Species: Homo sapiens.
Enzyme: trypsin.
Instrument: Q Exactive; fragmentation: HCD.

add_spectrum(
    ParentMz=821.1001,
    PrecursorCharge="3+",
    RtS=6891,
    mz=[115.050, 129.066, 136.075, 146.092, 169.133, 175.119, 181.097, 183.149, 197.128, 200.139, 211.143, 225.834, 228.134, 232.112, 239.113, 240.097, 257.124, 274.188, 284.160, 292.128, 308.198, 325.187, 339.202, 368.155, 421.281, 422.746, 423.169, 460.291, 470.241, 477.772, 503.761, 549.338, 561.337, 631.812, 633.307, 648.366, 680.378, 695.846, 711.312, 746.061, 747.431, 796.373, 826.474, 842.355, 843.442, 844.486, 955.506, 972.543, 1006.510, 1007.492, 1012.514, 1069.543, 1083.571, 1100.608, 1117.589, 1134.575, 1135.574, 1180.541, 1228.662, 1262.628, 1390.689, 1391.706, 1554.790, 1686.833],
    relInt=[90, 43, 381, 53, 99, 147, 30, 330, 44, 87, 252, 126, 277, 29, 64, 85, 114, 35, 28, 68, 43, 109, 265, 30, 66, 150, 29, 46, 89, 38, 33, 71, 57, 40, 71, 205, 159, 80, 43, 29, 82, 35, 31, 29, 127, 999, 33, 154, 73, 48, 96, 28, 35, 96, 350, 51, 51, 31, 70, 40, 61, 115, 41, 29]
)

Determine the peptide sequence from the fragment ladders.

From precursor m/z 821.1001 and charge 3+, the neutral mass comes to 2460.278 Da.

Take water plus a proton (19.018) as the start and read the y series from the C-terminus:
y1 175.119: +156.101 = R
y2 274.188: +99.069 = V
y4 460.291: +186.103 = a gap that fits S + V (order open)
y5 561.337: +101.046 = T
y6 648.366: +87.029 = S
y7 747.431: +99.065 = V
y8 844.486: +97.055 = P
y9 972.543: +128.057 = Q
y10 1100.608: +128.065 = Q
y11 1228.662: +128.054 = Q
y13 1554.790: +326.128 = perhaps Y + Y
Interval from the last y ion to the full peptide (MH+): 906.50 = an unread stretch

b series, read from the N-terminus, starting from a proton (1.007):
b ion 115.050: +114.043 = perhaps N, or G + G
b ion 228.134: +113.084 = L/I
b ion 325.187: +97.053 = P

b 325.187 plus y 1554.790 differs from the neutral mass plus two protons by 582.32 = an unread stretch

From these steps alone: [114.043]LP[582.32][326.128]QQQPVST[186.103]VR. I and L are not distinguished.

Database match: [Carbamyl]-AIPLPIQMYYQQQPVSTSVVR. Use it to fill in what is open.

114.043: [Carbamyl]-A, 114.043 by calculation
582.32: LPIQM, 582.320 by calculation
326.128: YY, 326.127 by calculation
186.103: SV, 186.100 by calculation
Total: 2460.284 Da calculated, 2460.278 Da from the precursor.

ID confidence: 85%
Ions assigned:
ion	m/z
y8	844.486
imm. Y	136.075
y19^2	1117.589
int(IP-28)	183.149
b2	228.134
int(PIQ)	339.202
int(IP)	211.143
y6	648.366
int(PLPIQM)	680.378
y9	972.543
y8^2	422.746
y1	175.119
int(QQ)	257.124
b3	325.187
int(PV-28)	169.133
y17^2	1012.514
y10	1100.608
b1	115.050
int(PIQM)	470.241
a2	200.139
y7	747.431
int(PIQMY)	633.307
int(PLPIQ)	549.338
y11	1228.662
int(YQ)	292.128
int(IPLP)	421.281
y5	561.337
y4	460.291
int(PV)	197.128
int(PLP)	308.198
y13	1554.790
y9-18^2	477.772
y10-17	1083.571
y2	274.188
int(PIQMYY)	796.373
y8-18	826.474
int(QMY)	423.169
int(PVS)	284.160